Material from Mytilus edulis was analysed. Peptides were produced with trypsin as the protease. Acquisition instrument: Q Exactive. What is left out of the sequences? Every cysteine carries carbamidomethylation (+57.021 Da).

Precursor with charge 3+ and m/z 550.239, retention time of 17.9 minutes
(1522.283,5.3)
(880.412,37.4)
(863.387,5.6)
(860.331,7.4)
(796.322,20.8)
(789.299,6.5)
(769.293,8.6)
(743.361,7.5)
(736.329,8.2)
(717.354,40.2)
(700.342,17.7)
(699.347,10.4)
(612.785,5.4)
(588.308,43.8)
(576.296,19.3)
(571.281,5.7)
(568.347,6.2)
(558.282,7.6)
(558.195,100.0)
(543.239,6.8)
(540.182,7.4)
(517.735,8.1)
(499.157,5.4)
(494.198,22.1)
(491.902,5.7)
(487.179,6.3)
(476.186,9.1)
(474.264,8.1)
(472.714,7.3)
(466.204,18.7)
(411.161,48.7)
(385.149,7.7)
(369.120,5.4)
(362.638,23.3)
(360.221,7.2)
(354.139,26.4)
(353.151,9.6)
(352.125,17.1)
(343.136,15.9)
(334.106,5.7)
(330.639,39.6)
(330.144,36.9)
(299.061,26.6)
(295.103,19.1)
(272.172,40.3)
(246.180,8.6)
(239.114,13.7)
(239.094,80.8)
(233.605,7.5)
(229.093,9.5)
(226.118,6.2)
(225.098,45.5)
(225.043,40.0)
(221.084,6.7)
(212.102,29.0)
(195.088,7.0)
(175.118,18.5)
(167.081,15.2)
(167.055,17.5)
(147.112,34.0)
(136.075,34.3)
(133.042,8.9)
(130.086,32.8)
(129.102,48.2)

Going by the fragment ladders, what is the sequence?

In neutral form, the 3+ precursor at m/z 550.239 has a mass of 1647.695 Da.

We read the y series from the C-terminus, starting from water plus a proton (19.018):
y1 147.112: +128.094 = K
y2 246.180: +99.068 = V
y3 360.221: +114.041 = N
y4 474.264: +114.043 = N
y5 588.308: +114.044 = N
y6 717.354: +129.046 = E
y7 880.412: +163.058 = Y
Subtracting the last y ion from MH+: 768.29 = a gap, not read here

b ions read from the N-terminal end; the starting point is a proton (1.007):
b2 225.098: +224.091 = a mass that would fit H + S
b3 354.139: +129.041 = E
b4 411.161: +57.022 = G
b5 558.195: +147.034 = M(+15.99)
b7 769.293: +211.098 = a mass that would fit N + P

The steps fix [gap 224.091]EGM(ox)[gap 211.098]YENNNVK, where a mass stands for residues that they leave open.

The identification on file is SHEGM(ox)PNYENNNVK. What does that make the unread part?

SH weighs 224.091, for the gap of 224.091.
PN weighs 211.096, for the gap of 211.098.
Peptide mass: 1647.695 Da (calculated).

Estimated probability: 0.99
Assignments: 147.11 (y1); 246.18 (y2); 360.22 (y3); 474.26 (y4); 588.31 (y5); 717.35 (y6); 880.41 (y7); 225.10 (b2); 354.14 (b3); 411.16 (b4); 558.20 (b5); 769.29 (b7); 385.15 (b7^2); 129.10 (y1-18); 130.09 (y1-17); 571.28 (y5-17); 863.39 (y7-17); 494.20 (b5-64); 540.18 (b5-18); 212.10 (internal PN); 229.09 (internal NN); 334.11 (internal EGM(ox)); 343.14 (internal NNN); 136.08 (Imm-Y)